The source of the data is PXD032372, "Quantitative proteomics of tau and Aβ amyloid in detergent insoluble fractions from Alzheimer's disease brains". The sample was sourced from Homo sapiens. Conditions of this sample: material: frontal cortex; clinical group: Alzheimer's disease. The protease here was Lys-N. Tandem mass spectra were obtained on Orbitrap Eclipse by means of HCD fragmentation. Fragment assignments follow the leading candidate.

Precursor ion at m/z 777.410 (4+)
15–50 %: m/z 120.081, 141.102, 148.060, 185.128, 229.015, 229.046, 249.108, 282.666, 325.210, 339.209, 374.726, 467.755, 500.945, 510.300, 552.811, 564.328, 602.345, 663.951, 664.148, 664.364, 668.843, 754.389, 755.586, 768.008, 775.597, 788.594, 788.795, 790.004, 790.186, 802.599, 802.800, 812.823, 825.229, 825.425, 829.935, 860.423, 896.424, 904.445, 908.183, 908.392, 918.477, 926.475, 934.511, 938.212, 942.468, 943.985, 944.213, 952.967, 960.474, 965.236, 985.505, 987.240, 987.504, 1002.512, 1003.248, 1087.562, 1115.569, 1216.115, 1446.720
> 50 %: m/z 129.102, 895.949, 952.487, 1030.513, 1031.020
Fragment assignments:
y_1+: 148.060
y_2+: 249.108
y_8+: 904.445
y_13+: 1446.720
y_15++: 860.423
y_16++: 895.949
y_17++: 952.487
y_19++: 1030.513
y_21++: 1115.569
y_27+++: 960.474
b_5+: 564.328
b_5++: 282.666
b_6++: 339.209
b_7++: 374.726
b_9+: 934.511
b_9++: 467.755
b_11++: 552.811
b_12++: 602.345
b_3-H2O++: 141.102
y_19++ 13C: 1031.020
Top candidate: KVAH(cam)ALAEGLGVIAC(cam)IGEKLDEREAGITE, about even, 60% / something else, about even, 40%